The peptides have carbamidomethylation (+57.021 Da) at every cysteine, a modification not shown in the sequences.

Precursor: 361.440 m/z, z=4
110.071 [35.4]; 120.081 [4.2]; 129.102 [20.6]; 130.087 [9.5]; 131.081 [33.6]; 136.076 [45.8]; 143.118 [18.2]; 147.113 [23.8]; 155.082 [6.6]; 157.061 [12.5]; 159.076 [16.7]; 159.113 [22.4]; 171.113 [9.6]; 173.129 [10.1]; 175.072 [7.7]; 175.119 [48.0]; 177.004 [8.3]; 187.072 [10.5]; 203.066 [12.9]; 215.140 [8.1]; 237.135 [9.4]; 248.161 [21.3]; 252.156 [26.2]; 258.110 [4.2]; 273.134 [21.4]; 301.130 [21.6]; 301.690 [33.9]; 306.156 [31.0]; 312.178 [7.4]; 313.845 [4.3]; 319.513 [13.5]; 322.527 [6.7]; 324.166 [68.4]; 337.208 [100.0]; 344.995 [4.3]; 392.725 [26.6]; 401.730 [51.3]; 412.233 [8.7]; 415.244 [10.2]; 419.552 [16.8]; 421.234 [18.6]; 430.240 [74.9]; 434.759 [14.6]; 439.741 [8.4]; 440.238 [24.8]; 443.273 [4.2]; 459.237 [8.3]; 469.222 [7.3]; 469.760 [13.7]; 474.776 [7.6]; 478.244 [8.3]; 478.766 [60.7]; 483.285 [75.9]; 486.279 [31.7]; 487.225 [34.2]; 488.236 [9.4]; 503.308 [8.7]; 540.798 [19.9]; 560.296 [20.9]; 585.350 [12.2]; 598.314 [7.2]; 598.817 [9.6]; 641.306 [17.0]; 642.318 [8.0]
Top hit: SVHYPGEAVATRR [probable]
Mods: none
Calculated monoisotopic mass: 1441.7426 Da
Explained intensity: 70%
Cleavages seen: 9 of 12
Taxon: Homo sapiens
Observed mass: 1441.731 Da
Peak annotations: 110.071 = immonium H, 136.076 = immonium Y, 143.118 = int. AV-CO, 155.082 = int. PG, 159.076 = int. GE-CO, 159.113 = a2, 171.113 = int. AV, 175.119 = y1, 187.072 = int. GE, 237.135 = int. VH, 252.156 = y4++, 258.110 = int. GEA, 273.134 = int. HY-CO, 301.130 = int. HY, 301.690 = y5++, 306.156 = b3-H2O, 319.513 = y9+++, 324.166 = b3, 337.208 = y6++, 392.725 = y7-H2O++, 401.730 = y7++, 415.244 = y3-NH3, 419.552 = y11+++, 421.234 = y8-H2O++, 430.240 = y8++, 459.237 = a4, 469.222 = b4-H2O, 469.760 = y9-H2O++, 478.766 = y9++, 486.279 = y4-NH3, 487.225 = b4, 503.308 = y4, 560.296 = y10++, 585.350 = y5-NH3, 641.306 = b6

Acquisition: Species sampled: Homo sapiens. Digested with trypsin. Peptides were fragmented with HCD.